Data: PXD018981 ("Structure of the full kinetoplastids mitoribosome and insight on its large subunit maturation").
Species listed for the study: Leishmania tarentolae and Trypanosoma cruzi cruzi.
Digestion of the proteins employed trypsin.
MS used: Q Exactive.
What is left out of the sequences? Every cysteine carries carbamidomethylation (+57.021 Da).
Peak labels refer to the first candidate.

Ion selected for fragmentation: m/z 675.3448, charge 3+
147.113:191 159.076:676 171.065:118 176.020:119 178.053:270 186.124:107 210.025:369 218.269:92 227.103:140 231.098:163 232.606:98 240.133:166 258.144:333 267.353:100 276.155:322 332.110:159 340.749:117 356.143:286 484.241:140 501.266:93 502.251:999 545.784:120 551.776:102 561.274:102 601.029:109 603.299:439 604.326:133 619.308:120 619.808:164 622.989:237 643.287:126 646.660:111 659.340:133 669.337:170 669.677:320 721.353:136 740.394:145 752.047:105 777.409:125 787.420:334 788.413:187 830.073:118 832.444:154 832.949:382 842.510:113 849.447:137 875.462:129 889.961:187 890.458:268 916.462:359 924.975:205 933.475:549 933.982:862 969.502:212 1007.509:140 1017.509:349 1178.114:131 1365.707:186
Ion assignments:
y1 +K: 147.113
y2 +E: 276.155
y4 +PE: 502.251
y5 +T: 603.299
y7 +IA: 787.420
y8 +E: 916.462
y9 +T: 1017.509
y15 2+: 832.444
y16 2+ +D: 889.961
y17 2+ +S: 933.475
b2 +SA: 159.076
b7: 659.340
b10 +GYK: 1007.509
b12 2+ +TE: 619.308
y2-H2O: 258.144
y4-H2O: 484.241
y17-NH3 2+: 924.975
b11-H2O 2+: 545.784
parent-H2O 3+: 669.337
int(GK): 186.124
int(PE): 227.103
int(TE): 231.098
int(PEE): 356.143
b12 2+ M+1: 619.808
parent-H2O 3+ M+1: 669.677
y16 2+ M+1: 890.458
y17 2+ M+1: 933.982
Putative peptide: SASDGKLGYKTEIATPEEK, probability 99%
Elemental formula: C87H142N22O33 | Theoretical neutral mass: 2023.0110 Da | Explained intensity: 64% | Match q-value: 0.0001 | Neutral mass: 2023.013 Da | Order not shown by the fragments: S1-A2, G5-L7, G8-K10, I13-A14, P16-E17